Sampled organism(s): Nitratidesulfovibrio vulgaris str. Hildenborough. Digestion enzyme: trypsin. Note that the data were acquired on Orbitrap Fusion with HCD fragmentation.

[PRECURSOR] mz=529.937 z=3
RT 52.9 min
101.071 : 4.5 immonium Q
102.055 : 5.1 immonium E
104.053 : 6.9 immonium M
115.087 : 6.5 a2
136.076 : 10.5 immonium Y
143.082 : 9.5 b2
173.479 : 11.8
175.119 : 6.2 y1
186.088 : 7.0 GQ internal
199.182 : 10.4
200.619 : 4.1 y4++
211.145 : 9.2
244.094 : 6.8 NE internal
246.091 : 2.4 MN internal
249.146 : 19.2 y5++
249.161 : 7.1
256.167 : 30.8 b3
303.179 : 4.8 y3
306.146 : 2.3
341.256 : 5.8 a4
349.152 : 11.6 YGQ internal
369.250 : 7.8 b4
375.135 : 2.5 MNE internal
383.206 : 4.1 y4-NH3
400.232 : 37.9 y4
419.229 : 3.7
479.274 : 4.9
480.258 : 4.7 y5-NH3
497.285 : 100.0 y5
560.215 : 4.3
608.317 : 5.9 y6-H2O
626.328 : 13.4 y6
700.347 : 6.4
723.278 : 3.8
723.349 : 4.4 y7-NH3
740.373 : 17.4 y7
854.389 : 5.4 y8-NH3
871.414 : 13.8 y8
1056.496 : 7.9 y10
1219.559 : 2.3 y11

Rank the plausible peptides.
AALIYGQMNEPPGAR (99%)

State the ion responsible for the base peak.
For m/z 497.285, the assignment is y5: the last 5 residues (PPGAR), charge 1+.

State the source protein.
ATP synthase subunit beta (atpD, Q72E04), residues 209 to 223.